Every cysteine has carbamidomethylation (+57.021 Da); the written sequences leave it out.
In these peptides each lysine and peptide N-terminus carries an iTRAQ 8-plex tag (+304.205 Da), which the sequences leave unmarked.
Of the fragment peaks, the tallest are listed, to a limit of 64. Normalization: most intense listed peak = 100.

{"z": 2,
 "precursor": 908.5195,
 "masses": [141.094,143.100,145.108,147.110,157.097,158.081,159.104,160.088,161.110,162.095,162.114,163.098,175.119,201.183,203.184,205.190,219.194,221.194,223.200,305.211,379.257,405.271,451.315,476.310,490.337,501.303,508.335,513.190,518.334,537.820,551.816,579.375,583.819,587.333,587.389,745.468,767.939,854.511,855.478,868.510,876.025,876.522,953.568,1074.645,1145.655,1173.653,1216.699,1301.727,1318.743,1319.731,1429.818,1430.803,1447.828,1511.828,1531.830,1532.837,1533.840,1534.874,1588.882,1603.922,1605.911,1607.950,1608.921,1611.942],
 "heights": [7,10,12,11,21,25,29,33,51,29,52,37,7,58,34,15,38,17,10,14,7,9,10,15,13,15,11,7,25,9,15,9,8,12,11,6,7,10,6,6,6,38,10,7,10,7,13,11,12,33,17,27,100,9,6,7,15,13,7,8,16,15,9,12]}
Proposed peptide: GRPM(ox)TVGFAAGK (fairly high, 90%)
Mods: oxidation on M4
Chemical formula: C66[13C]14H134N22[15N]2O21S
Bonds covered: 7 of 11
Taxon: Phaeodactylum tricornutum
Interpreted peaks:
| m/z | ion |
|---|---|
| 305.21 | cleaved tag |
| 451.32 | y1 |
| 490.34 | a2 |
| 501.30 | b2-NH3 |
| 508.34 | y2 |
| 518.33 | b2 |
| 579.38 | y3 |
| 583.82 | b8²⁺ |
| 587.39 | a3 |
| 854.51 | y6 |
| 876.52 | parent-CH4SO²⁺ |
| 953.57 | y7 |
| 1301.73 | b11-CH4SO |

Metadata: Sample organism: Phaeodactylum tricornutum. Recorded for this sample: material: cells. The protein sample was treated with trypsin for digestion. For these measurements the instrument was LTQ Orbitrap Velos.